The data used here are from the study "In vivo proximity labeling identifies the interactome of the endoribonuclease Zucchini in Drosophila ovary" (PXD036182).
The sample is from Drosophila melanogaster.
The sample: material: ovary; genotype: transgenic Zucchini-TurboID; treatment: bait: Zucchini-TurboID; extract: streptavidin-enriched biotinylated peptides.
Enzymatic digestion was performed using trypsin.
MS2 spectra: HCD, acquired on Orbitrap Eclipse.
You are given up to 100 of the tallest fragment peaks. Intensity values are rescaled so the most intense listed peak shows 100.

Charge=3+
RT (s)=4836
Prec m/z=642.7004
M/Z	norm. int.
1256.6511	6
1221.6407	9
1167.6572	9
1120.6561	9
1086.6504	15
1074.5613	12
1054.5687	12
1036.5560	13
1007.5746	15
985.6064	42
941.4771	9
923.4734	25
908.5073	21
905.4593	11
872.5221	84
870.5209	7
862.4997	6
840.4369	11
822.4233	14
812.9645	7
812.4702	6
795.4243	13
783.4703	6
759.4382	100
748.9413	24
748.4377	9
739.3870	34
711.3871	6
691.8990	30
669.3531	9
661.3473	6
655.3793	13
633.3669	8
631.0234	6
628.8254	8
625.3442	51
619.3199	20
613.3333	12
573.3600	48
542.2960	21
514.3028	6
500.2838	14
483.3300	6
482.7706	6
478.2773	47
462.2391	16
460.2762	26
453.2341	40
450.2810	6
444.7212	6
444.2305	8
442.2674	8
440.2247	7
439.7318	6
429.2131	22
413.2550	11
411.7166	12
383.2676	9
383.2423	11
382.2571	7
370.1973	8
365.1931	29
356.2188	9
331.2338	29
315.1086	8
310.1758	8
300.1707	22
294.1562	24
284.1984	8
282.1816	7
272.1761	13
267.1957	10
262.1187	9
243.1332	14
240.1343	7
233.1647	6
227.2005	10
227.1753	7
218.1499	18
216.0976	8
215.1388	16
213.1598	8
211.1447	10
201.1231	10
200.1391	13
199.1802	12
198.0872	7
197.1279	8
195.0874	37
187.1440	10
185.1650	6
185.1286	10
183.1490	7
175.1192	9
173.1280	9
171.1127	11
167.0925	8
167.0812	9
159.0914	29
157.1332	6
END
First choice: GHVALFNTTLLWLELAK (0.99)
Mods: none
Formula: C92H144N22O23
Monoisotopic mass: 1925.0775 Da
Mass error: +1.0 ppm
Explained intensity: 67%
Source protein: Protein purity of essence (poe, Q9VLT5)
Residues: 1702-1718
Residues the ladder does not order: G1-H2, A16-K17
Peaks accounted for:
157.1332 → int AL-CO
159.0914 → imm. W
167.0925 → a2
171.1127 → int VA
185.1286 → int AL
187.1440 → int TL-CO
195.0874 → b2
197.1279 → int TL-H2O
198.0872 → int NT-H2O
199.1802 → int LL-CO
200.1391 → y2-H2O
201.1231 → y2-NH3
215.1388 → int TL
216.0976 → int NT
218.1499 → y2
227.1753 → int LL
243.1332 → int LE
262.1187 → int FN
272.1761 → int LW-CO
284.1984 → int VAL
294.1562 → b3
300.1707 → int LW
331.2338 → y3
356.2188 → int LEL
365.1931 → b4
370.1973 → b7++
411.7166 → b8-H2O++
413.2550 → int LLW
429.2131 → int WLE
442.2674 → y4-H2O
450.2810 → a5
460.2762 → y4
462.2391 → b9-H2O++
478.2773 → b5
514.3028 → int TLLW
542.2960 → int LWLE
573.3600 → y5
625.3442 → b6
739.3870 → b7
759.4382 → y6
822.4233 → b8-H2O
840.4369 → b8
872.5221 → y7
923.4734 → b9-H2O
941.4771 → b9
985.6064 → y8
1036.5560 → b10-H2O
1054.5687 → b10
1086.6504 → y9
1167.6572 → b11